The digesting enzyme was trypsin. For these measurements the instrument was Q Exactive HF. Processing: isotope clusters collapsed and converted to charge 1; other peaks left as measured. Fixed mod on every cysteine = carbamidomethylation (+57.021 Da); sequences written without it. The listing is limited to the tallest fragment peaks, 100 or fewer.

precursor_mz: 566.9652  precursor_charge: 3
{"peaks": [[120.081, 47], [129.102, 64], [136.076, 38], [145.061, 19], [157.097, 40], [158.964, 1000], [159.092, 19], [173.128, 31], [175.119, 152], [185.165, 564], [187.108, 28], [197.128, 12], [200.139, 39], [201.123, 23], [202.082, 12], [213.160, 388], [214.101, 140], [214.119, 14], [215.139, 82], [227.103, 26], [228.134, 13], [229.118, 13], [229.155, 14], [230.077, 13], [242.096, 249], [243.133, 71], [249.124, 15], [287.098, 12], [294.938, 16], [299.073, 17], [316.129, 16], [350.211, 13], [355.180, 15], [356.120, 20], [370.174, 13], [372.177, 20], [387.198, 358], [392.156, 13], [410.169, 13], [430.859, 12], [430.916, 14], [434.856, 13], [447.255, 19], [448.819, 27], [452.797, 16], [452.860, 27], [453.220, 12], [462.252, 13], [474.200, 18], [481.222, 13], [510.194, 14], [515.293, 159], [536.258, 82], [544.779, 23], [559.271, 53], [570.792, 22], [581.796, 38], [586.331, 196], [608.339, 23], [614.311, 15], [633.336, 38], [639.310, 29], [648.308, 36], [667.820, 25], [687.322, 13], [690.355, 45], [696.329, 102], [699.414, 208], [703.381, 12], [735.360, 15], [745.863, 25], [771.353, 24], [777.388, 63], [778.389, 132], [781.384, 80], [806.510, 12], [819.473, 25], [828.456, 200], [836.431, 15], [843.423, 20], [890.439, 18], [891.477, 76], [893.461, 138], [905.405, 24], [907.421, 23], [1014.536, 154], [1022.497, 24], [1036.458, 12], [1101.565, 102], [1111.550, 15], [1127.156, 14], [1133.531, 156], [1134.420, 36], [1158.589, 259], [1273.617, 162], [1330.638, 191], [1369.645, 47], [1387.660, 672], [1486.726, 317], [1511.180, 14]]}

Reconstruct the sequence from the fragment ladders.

A precursor at m/z 566.9652 with charge 3+ means a neutral mass of 1697.874 Da.

From a start of water plus a proton (19.018), the y ions read from the C-terminal end:
y1 175.119: +156.101 = R
y3 387.198: +212.079 = a gap that fits D + P (order open)
y4 515.293: +128.095 = K
y5 586.331: +71.038 = A
y6 699.414: +113.083 = L/I
y7 828.456: +129.042 = E
y8 1014.536: +186.080 = W
y9 1101.565: +87.029 = S
y10 1158.589: +57.024 = G
y11 1273.617: +115.028 = tentatively D
y12 1330.638: +57.021 = G
y13 1387.660: +57.022 = G
y14 1486.726: +99.066 = V
Last y -> MH+ (whole peptide): 212.16 = a gap that fits L/I + V (order open)

These singly charged ions give only part of the sequence: <gap 212.16>VGG<gap 115.028>GSWELAK<gap 212.079>R. Any L could be I.

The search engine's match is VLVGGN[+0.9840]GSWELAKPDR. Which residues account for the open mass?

212.16 Da is VL, whose residues add up to 212.152.
115.028 Da is N[+0.9840], whose residues add up to 115.027.
212.079 Da is PD, whose residues add up to 212.080.
Whole peptide: calculated 1697.874 Da, measured 1697.874.

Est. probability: 0.98
Peak identities: 129.102 internal VG-CO | 145.061 internal GS | 157.097 internal VG | 159.092 imm. W | 175.119 y1 | 185.165 a2 | 200.139 internal AK | 213.160 b2 | 214.119 internal VGG | 215.139 internal EL-CO | 230.077 internal GGN[+0.9840] | 243.133 internal EL | 287.098 internal GGN[+0.9840]G | 316.129 internal WE | 350.211 y6++ | 370.174 y3-NH3 | 387.198 y3 | 515.293 y4 | 570.792 y10-H2O++ | 586.331 y5 | 699.414 y6 | 735.360 y14-NH3++ | 828.456 y7 | 1014.536 y8 | 1101.565 y9 | 1158.589 y10 | 1273.617 y11 | 1330.638 y12 | 1369.645 y13-H2O | 1387.660 y13 | 1486.726 y14